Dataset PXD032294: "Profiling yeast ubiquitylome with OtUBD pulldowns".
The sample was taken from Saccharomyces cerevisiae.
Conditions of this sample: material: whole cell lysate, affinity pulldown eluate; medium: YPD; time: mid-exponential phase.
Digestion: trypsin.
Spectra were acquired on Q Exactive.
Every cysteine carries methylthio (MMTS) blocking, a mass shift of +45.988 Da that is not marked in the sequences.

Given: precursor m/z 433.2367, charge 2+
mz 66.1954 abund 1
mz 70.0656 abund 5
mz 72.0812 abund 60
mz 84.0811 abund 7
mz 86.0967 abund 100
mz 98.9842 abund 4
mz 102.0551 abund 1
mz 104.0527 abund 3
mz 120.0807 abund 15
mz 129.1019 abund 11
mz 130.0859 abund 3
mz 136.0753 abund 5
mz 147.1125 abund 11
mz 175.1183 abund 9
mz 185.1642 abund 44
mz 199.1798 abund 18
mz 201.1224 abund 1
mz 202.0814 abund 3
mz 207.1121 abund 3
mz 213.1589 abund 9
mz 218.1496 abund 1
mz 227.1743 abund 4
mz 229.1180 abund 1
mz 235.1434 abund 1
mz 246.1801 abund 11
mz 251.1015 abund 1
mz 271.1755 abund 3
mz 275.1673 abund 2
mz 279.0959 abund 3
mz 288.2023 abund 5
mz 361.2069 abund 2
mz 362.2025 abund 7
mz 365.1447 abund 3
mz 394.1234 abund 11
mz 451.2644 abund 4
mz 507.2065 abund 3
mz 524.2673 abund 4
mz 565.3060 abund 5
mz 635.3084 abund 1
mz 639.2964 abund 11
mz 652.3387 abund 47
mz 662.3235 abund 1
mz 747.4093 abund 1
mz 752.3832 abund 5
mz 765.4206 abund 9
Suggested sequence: LLDYDVK (very strong)
Modified residues: none
Formula: C40H64N8O13
Calculated monoisotopic mass: 864.4593 Da
Precursor mass error: -0.5 ppm
Matched intensity: 59%
Cleavages seen: 6 of 6
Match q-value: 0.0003
Source protein: Manganese transporter SMF1 (SMF1, P38925)
Neutral mass: 864.459 Da
Stretches of unproven order: none
Fragment annotation:
immonium V 72.0812
immonium K-NH3 84.0811
immonium L/I 86.0967
y1-H2O 129.1019
y1-NH3 130.0859
immonium Y 136.0753
y1 147.1125
a2 199.1798
internal-LD-CO 201.1224
b2 227.1743
internal-LD 229.1180
y2 246.1801
internal-DY-CO 251.1015
internal-DY 279.0959
y3 361.2069
internal-DYD 394.1234
internal-LDYD 507.2065
y4 524.2673
y5 639.2964
y6 752.3832